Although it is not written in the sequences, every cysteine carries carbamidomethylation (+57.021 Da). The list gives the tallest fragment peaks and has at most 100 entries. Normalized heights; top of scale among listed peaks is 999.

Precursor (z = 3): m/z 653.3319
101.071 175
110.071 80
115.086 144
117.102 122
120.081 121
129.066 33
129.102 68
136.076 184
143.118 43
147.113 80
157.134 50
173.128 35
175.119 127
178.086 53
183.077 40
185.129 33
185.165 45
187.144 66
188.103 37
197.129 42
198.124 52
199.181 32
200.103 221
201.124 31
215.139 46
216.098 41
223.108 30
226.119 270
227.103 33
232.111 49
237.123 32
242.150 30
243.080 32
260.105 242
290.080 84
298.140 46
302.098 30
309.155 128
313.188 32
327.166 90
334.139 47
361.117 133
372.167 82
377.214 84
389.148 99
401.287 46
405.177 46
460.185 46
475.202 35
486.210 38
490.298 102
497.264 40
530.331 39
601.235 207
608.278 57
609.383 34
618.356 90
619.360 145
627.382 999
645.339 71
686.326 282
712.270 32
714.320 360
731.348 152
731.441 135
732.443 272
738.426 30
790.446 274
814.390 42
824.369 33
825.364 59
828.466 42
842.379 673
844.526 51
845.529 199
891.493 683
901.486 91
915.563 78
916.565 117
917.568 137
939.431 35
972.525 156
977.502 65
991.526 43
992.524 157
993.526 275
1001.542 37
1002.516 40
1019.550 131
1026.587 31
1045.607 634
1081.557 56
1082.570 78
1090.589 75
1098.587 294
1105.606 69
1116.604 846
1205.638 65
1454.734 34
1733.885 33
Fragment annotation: {"175.119": "y(1) +R", "401.287": "y(3) +IL", "530.331": "y(4) +E", "627.382": "y(5) +P", "790.446": "y(6) +Y", "891.493": "y(7) +T", "1019.550": "y(8) +Q", "1116.604": "y(9) +P", "372.167": "b(3) +SFH", "486.210": "b(4) +N", "601.235": "b(5) +D", "714.320": "b(6) +L", "842.379": "b(7) +Q", "939.431": "b(8) +P", "1001.542": "y(8)-18", "1002.516": "y(8)-17", "1098.587": "y(9)-18", "824.369": "b(7)-18", "686.326": "a(6)", "814.390": "a(7)", "198.124": "int. QP-28", "226.119": "int. QP", "227.103": "int. PE", "242.150": "int. LQ", "309.155": "int. PQT-18", "327.166": "int. PQT", "101.071": "immonium Q", "110.071": "immonium H", "120.081": "immonium F", "136.076": "immonium Y"}
Rank 1: SFHNDLQPQTYPEILR (prob. 99%)
Mods: none; Molecular formula: C88H132N24O27; Bond coverage: 12 of 15; Neutral mass: 1956.974 Da

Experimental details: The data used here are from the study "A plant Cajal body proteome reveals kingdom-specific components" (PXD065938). This one is from Nicotiana benthamiana. The study isolates plant Cajal bodies from Nicotiana benthamiana leaves by fluorescence-activated nuclei and particle sorting of coilin-GFP-labelled particles and profiles them by label-free proteomics against nuclear input and negative-control samples. TurboID proximity labelling with Cajal body proteins as baits, against free TurboID, complements the isolated proteome. The deposited runs are search-engine peak list partitions, each pooling spectra from all samples of one experiment. The sample: material: leaf nuclear fractions and isolated Cajal bodies; extract: fluorescence-activated sorted nuclei and particles, crosslink reversed; method: label-free, Orbitrap Exploris 480, top20 HCD; pooled peak list. The digestion used trypsin. The peak lists were processed by MaxQuant, which moves fragments of known charge to their 1+ m/z.